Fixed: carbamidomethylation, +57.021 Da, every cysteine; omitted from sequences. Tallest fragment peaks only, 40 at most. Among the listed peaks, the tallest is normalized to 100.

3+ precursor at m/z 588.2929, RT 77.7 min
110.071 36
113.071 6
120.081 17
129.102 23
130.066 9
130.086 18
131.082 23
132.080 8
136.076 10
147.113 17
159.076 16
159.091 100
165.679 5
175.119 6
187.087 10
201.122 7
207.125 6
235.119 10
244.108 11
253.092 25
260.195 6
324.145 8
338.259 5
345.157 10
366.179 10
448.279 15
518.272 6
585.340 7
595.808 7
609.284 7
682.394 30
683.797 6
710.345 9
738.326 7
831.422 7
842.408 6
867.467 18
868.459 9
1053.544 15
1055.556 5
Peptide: TGWLDHWGQPHSTIK (99%)
Bonds covered: 11 of 14
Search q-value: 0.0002
Protein's organism: Homo sapiens
Cleavage: one end was not made by the enzyme
Order taken from the database: L4-D5, G8-Q9, S12-T13
Interpreted peaks:
m/z 110.071: Imm-H
m/z 129.102: y1-H2O
m/z 130.086: y1-NH3
m/z 131.082: a2
m/z 147.113: y1
m/z 159.076: b2
m/z 159.091: Imm-W
m/z 207.125: int. PH-CO
m/z 235.119: int. PH
m/z 244.108: int. GW
m/z 253.092: int. DH
m/z 260.195: y2
m/z 324.145: int. HW
m/z 345.157: b3
m/z 366.179: int. LDH
m/z 448.279: y4
m/z 518.272: y9-H2O++
m/z 585.340: y5
m/z 595.808: y10++
m/z 682.394: y6
m/z 831.422: y14++
m/z 867.467: y8
m/z 1053.544: y9

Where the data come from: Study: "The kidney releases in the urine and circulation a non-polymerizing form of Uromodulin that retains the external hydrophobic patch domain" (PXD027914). Taxon: Homo sapiens. The enzyme used for digestion was trypsin. The peptide ions were fragmented by HCD.